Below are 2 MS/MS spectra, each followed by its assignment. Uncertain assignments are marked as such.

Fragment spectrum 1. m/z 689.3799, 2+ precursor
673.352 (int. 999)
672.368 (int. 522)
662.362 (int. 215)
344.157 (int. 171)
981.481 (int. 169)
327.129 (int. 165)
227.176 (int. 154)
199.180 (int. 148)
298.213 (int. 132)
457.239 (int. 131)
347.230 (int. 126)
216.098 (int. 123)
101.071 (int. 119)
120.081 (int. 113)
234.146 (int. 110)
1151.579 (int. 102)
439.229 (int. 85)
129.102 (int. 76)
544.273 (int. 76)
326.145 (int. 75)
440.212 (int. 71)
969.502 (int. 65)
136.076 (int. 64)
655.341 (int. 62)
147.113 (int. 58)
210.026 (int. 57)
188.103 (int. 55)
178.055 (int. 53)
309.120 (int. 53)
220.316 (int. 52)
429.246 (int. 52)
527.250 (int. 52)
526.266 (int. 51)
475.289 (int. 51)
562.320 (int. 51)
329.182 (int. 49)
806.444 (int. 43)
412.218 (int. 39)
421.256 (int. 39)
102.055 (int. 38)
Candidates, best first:
- LIAVGFDPVYGAR: 75%
Measured neutral mass: 1376.745 Da
Annotation: {"120.08": "immonium F", "136.08": "immonium Y", "199.18": "a2", "227.18": "b2", "298.21": "b3", "662.36": "y6", "981.48": "y9", "1151.58": "y11"}

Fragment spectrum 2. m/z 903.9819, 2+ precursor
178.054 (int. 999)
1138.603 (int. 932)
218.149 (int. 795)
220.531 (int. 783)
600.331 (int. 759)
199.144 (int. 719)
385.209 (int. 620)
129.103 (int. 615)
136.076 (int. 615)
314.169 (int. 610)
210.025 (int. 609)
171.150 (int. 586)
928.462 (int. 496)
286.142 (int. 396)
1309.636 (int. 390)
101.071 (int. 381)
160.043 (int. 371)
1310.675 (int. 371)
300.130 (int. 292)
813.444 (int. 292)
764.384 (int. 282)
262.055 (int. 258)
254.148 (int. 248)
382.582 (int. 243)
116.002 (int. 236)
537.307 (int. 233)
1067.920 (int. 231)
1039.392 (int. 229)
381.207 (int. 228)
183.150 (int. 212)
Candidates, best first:
- VVDALGNPIDGK(fo)GPIDAK: 40%
Measured neutral mass: 1805.949 Da
Annotation: {"129.10": "y1-18", "171.15": "a2", "199.14": "b2", "218.15": "y2", "314.17": "b3", "385.21": "b4", "537.31": "b6-18", "600.33": "y6", "813.44": "y8", "928.46": "y9", "1138.60": "y11"}

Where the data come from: Cleaved with trypsin. The data come from Orbitrap Fusion. Note that fragments of known charge are reported as if singly charged.